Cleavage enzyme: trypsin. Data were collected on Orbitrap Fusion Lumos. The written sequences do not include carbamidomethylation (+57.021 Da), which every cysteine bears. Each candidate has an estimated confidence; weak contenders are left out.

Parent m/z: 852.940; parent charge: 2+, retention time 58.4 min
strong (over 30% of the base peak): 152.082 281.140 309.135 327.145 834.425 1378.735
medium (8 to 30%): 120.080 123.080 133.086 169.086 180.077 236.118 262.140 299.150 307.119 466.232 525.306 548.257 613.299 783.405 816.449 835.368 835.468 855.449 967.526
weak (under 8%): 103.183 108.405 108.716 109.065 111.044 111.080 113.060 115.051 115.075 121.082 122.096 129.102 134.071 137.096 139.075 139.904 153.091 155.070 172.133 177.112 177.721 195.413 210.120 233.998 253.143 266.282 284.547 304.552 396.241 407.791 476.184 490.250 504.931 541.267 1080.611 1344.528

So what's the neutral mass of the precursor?
1703.865 Da, obtained as 2 × (m/z − 1.00728).

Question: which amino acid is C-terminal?
K = lysine.

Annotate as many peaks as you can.
262.140 [y(2)]; 466.232 [y(4)]; 613.299 [y(5)]; 783.405 [y(7)]; 967.526 [y(9)]; 1080.611 [y(10)]; 1378.735 [y(13)]; 180.077 [b(1)]; 327.145 [b(2)]; 490.250 [b(9)(2+)]; 129.102 [y(1)-H2O]; 309.135 [b(2)-H2O]; 152.082 [a(1)]; 299.150 [a(2)]; 525.306 [internal-PNSLL]; 120.080 [Imm-F]; 121.082 [Imm-F M+1]

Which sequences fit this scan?
1. [Acetyl]-HFPNSLLAGIFGFDK	85%